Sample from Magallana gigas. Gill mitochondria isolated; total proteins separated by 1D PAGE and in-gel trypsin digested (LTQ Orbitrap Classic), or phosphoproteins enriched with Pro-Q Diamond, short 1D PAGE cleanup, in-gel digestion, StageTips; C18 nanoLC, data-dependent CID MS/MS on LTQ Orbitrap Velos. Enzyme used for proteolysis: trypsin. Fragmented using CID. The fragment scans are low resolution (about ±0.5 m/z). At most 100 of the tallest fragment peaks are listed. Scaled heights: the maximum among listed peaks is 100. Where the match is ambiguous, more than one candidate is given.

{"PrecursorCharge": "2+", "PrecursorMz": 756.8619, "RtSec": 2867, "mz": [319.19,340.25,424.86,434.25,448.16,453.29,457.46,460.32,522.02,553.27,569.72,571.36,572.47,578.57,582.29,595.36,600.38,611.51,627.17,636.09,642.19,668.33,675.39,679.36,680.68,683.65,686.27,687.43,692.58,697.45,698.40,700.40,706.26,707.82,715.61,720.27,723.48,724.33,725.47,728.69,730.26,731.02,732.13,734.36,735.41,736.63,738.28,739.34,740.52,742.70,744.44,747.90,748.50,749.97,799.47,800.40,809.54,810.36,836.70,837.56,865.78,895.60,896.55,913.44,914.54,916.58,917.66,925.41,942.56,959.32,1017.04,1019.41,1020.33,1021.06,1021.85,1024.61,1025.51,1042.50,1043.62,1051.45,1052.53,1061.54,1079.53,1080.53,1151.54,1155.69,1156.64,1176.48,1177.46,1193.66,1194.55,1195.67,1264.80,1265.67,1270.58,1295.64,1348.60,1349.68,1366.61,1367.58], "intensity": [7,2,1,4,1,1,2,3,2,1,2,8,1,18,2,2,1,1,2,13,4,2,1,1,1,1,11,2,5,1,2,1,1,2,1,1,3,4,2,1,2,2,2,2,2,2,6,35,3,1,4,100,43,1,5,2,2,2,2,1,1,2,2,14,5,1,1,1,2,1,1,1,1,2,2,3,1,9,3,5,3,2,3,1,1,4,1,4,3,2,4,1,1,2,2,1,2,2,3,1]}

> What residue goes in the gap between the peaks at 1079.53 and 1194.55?
Difference 115.02, in line with aspartate (D) (residue mass 115.03).

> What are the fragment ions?
319.19 -> y3 | 434.25 -> y4 | 571.36 -> y5 | 572.47 -> y5 isotope | 578.57 -> y10^2+ | 636.09 -> y11^2+ | 686.27 -> y6 | 687.43 -> y6 isotope | 692.58 -> y12^2+ | 747.90 -> precursor-18^2+ | 913.44 -> y8 | 1024.61 -> y9-18 | 1042.50 -> y9 | 1043.62 -> y9 isotope | 1051.45 -> a9 | 1079.53 -> b9 | 1080.53 -> b9 isotope | 1155.69 -> y10 | 1156.64 -> y10 isotope | 1176.48 -> b10-18 | 1194.55 -> b10 | 1195.67 -> b10 isotope | 1270.58 -> y11 | 1348.60 -> b12-18 | 1366.61 -> b12 | 1367.58 -> b12 isotope

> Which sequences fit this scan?
ELDLENLDHDTAK
How sure: 99%
Close rivals: n/a